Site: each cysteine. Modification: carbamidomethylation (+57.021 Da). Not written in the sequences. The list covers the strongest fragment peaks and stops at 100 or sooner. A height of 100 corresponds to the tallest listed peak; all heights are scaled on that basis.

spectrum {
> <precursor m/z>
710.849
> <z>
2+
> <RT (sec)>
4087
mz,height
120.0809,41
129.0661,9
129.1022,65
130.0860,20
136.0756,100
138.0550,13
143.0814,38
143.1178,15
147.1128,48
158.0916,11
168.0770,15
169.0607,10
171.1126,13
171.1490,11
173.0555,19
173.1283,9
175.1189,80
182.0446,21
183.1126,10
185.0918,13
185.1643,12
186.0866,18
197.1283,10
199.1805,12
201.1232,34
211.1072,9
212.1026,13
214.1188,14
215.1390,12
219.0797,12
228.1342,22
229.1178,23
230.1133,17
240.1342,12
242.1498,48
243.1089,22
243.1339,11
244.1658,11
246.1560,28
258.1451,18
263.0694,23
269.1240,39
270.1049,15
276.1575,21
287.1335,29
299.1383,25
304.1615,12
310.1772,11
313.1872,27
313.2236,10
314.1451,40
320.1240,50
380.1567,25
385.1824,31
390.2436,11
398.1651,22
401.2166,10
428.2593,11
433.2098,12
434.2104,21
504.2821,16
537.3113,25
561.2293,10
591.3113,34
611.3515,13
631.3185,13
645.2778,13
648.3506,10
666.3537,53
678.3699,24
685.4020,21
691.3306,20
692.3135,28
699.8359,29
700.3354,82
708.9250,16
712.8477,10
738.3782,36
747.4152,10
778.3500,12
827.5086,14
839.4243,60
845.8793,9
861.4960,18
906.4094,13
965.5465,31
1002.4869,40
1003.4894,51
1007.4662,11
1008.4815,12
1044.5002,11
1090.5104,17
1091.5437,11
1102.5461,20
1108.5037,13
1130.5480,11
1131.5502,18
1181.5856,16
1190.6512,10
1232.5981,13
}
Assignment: [Carbamyl]-VVATTQM[Oxidation]QAADAR (40%)
Matched peaks:
175.1189  y1
242.1498  b2
143.0814  b1
246.1560  y2
313.1872  b3
631.3185  y6
1108.5037  y10
906.4094  y8
778.3500  y7
158.0916  y1-17
1044.5002  y10-64
1007.4662  y9

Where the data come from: The biological source of the sample is Homo sapiens. Experimental condition: strain: SUM159; material: cancer cells; resistance: MZ1-resistant; extract: total proteome. Cleavage enzyme: trypsin. These are HCD spectra.